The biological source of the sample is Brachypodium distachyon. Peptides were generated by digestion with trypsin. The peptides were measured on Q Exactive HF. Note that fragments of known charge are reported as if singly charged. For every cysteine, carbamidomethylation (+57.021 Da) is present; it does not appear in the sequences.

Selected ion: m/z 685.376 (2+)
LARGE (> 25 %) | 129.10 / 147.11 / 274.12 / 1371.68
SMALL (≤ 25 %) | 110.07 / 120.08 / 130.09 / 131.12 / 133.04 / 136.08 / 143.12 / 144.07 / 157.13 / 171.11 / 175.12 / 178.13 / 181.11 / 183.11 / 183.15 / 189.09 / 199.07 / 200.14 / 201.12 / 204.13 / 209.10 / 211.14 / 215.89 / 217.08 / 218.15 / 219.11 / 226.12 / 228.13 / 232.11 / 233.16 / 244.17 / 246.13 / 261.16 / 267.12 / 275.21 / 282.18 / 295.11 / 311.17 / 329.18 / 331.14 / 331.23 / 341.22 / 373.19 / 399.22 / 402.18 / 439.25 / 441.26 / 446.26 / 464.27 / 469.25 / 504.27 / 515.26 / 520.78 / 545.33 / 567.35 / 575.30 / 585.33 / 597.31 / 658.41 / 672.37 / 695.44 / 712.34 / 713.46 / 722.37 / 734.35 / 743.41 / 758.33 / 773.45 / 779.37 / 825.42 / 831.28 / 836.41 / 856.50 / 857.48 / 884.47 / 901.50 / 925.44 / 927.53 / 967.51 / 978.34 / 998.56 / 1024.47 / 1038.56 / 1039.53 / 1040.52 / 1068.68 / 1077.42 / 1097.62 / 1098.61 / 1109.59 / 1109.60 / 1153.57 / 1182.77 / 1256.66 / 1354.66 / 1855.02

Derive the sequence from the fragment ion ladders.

The 2+ precursor at m/z 685.376 corresponds to a neutral mass of 1368.737 Da.

y ions, from the C-terminus, starting at water plus a proton (19.018):
y1 147.11: +128.09 = K
y2 218.15: +71.04 = A
y3 331.23: +113.08 = L/I
y4 446.26: +115.03 = D
y5 545.33: +99.07 = V
y6 658.41: +113.08 = L/I
y7 773.45: +115.04 = D
y8 901.50: +128.05 = Q
y9 1038.56: +137.06 = H
y10 1109.60: +71.04 = A
y11 1256.66: +147.06 = F
From the final y ion to the whole peptide (MH+): 113.08 = L/I

The b series goes from the N-terminus, and its starting value is a proton (1.007):
b2 261.16: +260.15 = possibly F + L/I (order not shown)
b4 469.25: +208.09 = possibly A + H (order not shown)
b5 597.31: +128.06 = Q
b6 712.34: +115.03 = D
b7 825.42: +113.08 = L/I
b9 1039.53: +214.11 = possibly D + V (order not shown)
(MH+ - H2O) less the final b ion: 312.20 = a mass that would fit R + R

The peptide that matches is LFAHQDIVDLAK, with a calculated mass of 1368.740 Da. The steps do not tell L from I, so the letters chosen there are not shown by the ladders.

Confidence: high, 99%
Interpreted peaks: {"110.07": "immonium H", "120.08": "immonium F", "129.10": "y1-H2O", "130.09": "y1-NH3", "147.11": "y1", "200.14": "y2-H2O", "201.12": "y2-NH3", "218.15": "y2", "233.16": "a2", "261.16": "b2", "331.23": "y3", "441.26": "a4", "446.26": "y4", "469.25": "b4", "545.33": "y5", "597.31": "b5", "658.41": "y6", "712.34": "b6", "773.45": "y7", "825.42": "b7", "884.47": "y8-NH3", "901.50": "y8", "1038.56": "y9", "1039.53": "b9", "1109.60": "y10", "1256.66": "y11"}